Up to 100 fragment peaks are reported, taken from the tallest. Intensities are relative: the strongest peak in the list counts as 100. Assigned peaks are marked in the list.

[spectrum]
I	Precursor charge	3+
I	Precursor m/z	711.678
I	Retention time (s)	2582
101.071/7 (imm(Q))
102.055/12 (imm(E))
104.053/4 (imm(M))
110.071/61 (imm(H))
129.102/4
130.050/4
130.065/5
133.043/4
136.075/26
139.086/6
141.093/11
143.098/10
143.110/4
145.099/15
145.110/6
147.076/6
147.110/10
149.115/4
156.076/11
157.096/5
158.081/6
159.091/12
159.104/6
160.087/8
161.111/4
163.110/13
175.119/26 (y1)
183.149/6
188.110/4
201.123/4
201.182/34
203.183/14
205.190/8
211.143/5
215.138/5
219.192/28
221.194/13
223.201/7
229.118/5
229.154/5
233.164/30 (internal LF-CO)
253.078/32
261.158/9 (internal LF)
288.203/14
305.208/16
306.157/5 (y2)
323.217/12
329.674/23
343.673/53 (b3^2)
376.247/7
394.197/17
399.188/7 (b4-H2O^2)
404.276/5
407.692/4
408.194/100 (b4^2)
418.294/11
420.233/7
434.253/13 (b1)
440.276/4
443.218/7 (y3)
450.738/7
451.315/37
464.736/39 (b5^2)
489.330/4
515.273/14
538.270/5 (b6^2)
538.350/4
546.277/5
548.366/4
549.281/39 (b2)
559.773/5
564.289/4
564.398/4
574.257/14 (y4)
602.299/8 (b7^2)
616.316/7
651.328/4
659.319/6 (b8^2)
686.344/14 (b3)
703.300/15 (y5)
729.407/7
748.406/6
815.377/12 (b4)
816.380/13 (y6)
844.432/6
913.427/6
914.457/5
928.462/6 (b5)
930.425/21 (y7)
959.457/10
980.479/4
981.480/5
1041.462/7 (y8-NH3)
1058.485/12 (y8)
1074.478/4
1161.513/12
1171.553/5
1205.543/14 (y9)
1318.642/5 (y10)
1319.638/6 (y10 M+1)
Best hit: [+304.2054]-EDHELFQNLEMHMR
Probability correct: 99%
Modifications: an iTRAQ 8-plex tag on the N-terminus; Monoisotopic mass: 2132.0086 Da; Share of listed intensity explained: 47%; Bonds covered: 13 of 13; Protein: Splicing factor 3B subunit 3 (C7M84_002322, A0A3R7PPX7); Protein positions: 492-505; Organism: Penaeus vannamei; Precursor neutral mass: 2132.012 Da

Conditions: Sample from Penaeus vannamei. Protease: trypsin. Spectrometer: Q Exactive HF.